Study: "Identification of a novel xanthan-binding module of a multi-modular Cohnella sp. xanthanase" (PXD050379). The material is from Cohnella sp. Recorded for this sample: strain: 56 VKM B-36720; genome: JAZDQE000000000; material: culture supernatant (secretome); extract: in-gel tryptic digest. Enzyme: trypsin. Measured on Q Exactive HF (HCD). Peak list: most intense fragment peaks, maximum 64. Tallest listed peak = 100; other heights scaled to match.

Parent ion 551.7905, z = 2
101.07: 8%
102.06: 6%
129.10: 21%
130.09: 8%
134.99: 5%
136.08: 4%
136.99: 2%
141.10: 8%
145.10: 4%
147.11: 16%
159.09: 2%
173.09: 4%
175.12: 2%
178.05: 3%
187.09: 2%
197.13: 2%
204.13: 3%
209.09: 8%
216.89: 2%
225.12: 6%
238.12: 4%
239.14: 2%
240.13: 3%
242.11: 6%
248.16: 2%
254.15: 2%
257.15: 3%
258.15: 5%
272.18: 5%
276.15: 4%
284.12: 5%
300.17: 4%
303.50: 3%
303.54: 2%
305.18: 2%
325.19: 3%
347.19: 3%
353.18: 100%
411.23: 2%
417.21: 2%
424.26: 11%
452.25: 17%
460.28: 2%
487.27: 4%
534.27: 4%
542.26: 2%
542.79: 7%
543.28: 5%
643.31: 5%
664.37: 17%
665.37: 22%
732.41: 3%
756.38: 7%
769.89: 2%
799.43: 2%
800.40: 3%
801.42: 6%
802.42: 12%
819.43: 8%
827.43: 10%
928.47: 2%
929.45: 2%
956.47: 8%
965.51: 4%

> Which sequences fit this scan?
* ERIDELAEK (98%)

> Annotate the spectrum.
y_1: 147.11
y_2: 276.15
y_3: 347.19
y_4: 460.28
y_8 2+: 487.27
b_5: 643.31
b_6: 756.38
b_7: 827.43
b_8: 956.47
y_1-H2O: 129.10
y_1-NH3: 130.09
y_2-H2O: 258.15
y_7-NH3: 800.40
a_1: 102.06
a_7: 799.43
a_8: 928.47
p-H2O 2+: 542.79
p-NH3 2+: 543.28